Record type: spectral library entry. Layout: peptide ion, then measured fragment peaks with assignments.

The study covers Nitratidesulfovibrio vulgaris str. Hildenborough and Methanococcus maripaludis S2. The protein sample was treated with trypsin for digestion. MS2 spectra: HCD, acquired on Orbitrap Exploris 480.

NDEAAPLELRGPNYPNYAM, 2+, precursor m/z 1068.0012
118.735 ... 13%
120.081 ... 14%
129.102 ... 49%
136.076 ... 15% imm. Y
200.140 ... 48%
212.103 ... 27%
218.151 ... 14%
219.150 ... 24%
230.078 ... 49% b2
247.144 ... 25%
316.114 ... 21% DEA internal
318.181 ... 16%
331.235 ... 18%
340.186 ... 13% PLE internal
359.120 ... 64% b3
375.167 ... 30% PNY internal
385.133 ... 15%
412.148 ... 15% b4-H2O
413.131 ... 28% b4-NH3
430.158 ... 80% b4
446.205 ... 23% PNYA internal
456.173 ... 18%
484.170 ... 15% b5-NH3
501.196 ... 36% b5
557.310 ... 15%
558.367 ... 18%
575.324 ... 29%
595.254 ... 54% y5
686.466 ... 16%
704.360 ... 30%
892.424 ... 13%
902.969 ... 13%
903.449 ... 16%
909.490 ... 25%
909.986 ... 31%
945.006 ... 45%
959.512 ... 16%
995.022 ... 15%
1007.451 ... 19%
1029.643 ... 19%
1040.556 ... 23%
1059.074 ... 25%
1059.566 ... 43%
1060.055 ... 23%
1109.547 ... 18% b10
1128.698 ... 24%
1182.553 ... 19% y10
1235.555 ... 13%
1243.738 ... 17%
1251.658 ... 18%
1295.627 ... 21% y11
1414.740 ... 13%
1424.661 ... 17% y12
1431.788 ... 32%
1512.751 ... 19% a14
1540.745 ... 41% b14
1560.859 ... 20%
1561.837 ... 16%
1634.810 ... 100% y14
1636.782 ... 30%
1689.885 ... 20%
1690.865 ... 18%
1705.848 ... 12% y15
1706.860 ... 15% y15 isotope
Reliability: 99%

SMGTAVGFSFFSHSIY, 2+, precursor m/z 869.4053
102.056 ... 13%
104.053 ... 12% imm. M
110.072 ... 22% imm. H
120.081 ... 41% imm. F
129.102 ... 56%
136.076 ... 28% imm. Y
143.082 ... 29%
143.118 ... 14% AV-CO internal
147.113 ... 11%
159.077 ... 12% GT internal
171.114 ... 14% AV internal
175.120 ... 10%
191.085 ... 41% a2
201.125 ... 15% SI internal
212.104 ... 19%
219.081 ... 26% b2
221.130 ... 13%
225.099 ... 13% SH internal
276.103 ... 20% b3
329.185 ... 10% GTAV internal
359.141 ... 27% b4-H2O
377.150 ... 16% b4
402.185 ... 11%
412.166 ... 35%
430.177 ... 63% b5-H2O
431.185 ... 11%
448.184 ... 26% b5
501.246 ... 13% y4-H2O
519.260 ... 45% y4
529.245 ... 21% b6-H2O
547.253 ... 11% b6
586.267 ... 12% b7-H2O
606.282 ... 27% y5
693.310 ... 9%
745.253 ... 11%
753.363 ... 17% y6
775.065 ... 12%
782.376 ... 14%
810.359 ... 14%
860.467 ... 22%
879.387 ... 10%
897.389 ... 34%
900.443 ... 14% y7
935.457 ... 10%
969.461 ... 14% y8-H2O
979.021 ... 9%
980.481 ... 9%
982.487 ... 11%
987.460 ... 27% y8
992.465 ... 29%
993.483 ... 10%
996.471 ... 15%
1010.461 ... 25%
1011.480 ... 13%
1067.515 ... 11%
1091.543 ... 16%
1109.555 ... 11%
1134.529 ... 18% y9
1162.573 ... 10%
1173.554 ... 16% y10-H2O
1191.553 ... 100% y10
1290.616 ... 41% y11
1361.657 ... 28% y12
1519.720 ... 17% y14
Reliability: 99%

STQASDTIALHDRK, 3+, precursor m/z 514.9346
101.071 ... 29% imm. Q
102.055 ... 25%
110.072 ... 17% imm. H
116.071 ... 39%
129.102 ... 100% y1-H2O
130.087 ... 19% y1-NH3
143.082 ... 31%
145.097 ... 64%
147.113 ... 42% y1
161.092 ... 45% a2
171.078 ... 23% b2-H2O
173.092 ... 68%
175.119 ... 33%
189.088 ... 26% b2
200.104 ... 12%
218.150 ... 21%
298.212 ... 16% IAL internal
299.137 ... 13% b3-H2O
302.136 ... 40%
303.215 ... 22% y2
314.140 ... 13%
331.233 ... 16%
401.205 ... 15% DTIA internal
418.238 ... 19% y3
446.237 ... 33%
456.204 ... 27%
461.235 ... 19%
472.270 ... 71%
477.284 ... 38% y8²⁺
478.213 ... 12%
484.219 ... 19%
487.279 ... 14%
488.223 ... 20%
491.288 ... 13%
494.223 ... 24%
502.895 ... 11%
505.756 ... 12%
506.258 ... 21%
508.931 ... 22% precursor-H2O³⁺
532.273 ... 43%
534.793 ... 20% y9²⁺
555.303 ... 39% y4
578.307 ... 55% y10²⁺
605.312 ... 13% y11-NH3²⁺
613.827 ... 65% y11²⁺
619.785 ... 15%
624.292 ... 13%
627.294 ... 11%
631.342 ... 71%
657.864 ... 16%
660.342 ... 13%
668.393 ... 35% y5
668.854 ... 30% y12-H2O²⁺
669.350 ... 70% y12-NH3²⁺
677.859 ... 26% y12²⁺
730.408 ... 62%
739.428 ... 64% y6
740.422 ... 14%
824.376 ... 15%
852.506 ... 12% y7
859.454 ... 68%
930.486 ... 14%
953.564 ... 12% y8
1155.613 ... 13% y10
Reliability: 99%

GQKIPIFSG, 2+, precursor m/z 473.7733
115.086 ... 6%
120.081 ... 99% imm. F
129.066 ... 5%
129.102 ... 38%
136.076 ... 25%
141.103 ... 4%
145.060 ... 8% y2-H2O
158.093 ... 10% a2
163.072 ... 94% y2
169.061 ... 10% b2-NH3
175.119 ... 84%
183.149 ... 17% IP-CO internal
186.088 ... 17% b2
199.181 ... 29%
200.140 ... 27%
207.114 ... 12% FS-CO internal
211.145 ... 17% IP internal
227.176 ... 44%
228.135 ... 34%
229.130 ... 38%
233.165 ... 4%
235.108 ... 23% FS internal
246.156 ... 7%
247.130 ... 40%
262.664 ... 11% b5²⁺
292.131 ... 10% y3-H2O
297.157 ... 4% b3-NH3
299.171 ... 17%
305.209 ... 11%
310.141 ... 18% y3
314.183 ... 8% b3
336.199 ... 4%
342.212 ... 6%
352.200 ... 7%
354.178 ... 9%
358.214 ... 16% PIF internal
409.257 ... 13% b4-H2O
410.242 ... 4% b4-NH3
411.238 ... 5%
427.268 ... 49% b4
431.260 ... 4%
438.247 ... 9%
439.232 ... 10%
445.246 ... 7% PIFS internal
455.275 ... 13%
456.258 ... 100%
461.252 ... 8%
502.269 ... 6% y5-H2O
520.277 ... 20% y5
524.321 ... 25% b5
574.337 ... 9%
599.390 ... 5%
609.411 ... 8% a6
619.395 ... 6% b6-H2O
620.387 ... 9%
633.362 ... 5% y6
637.406 ... 42% b6
654.365 ... 5%
671.390 ... 29%
756.476 ... 9% a7
758.419 ... 4%
761.458 ... 11% y7
767.456 ... 4%
784.475 ... 18% b7
Reliability: 99%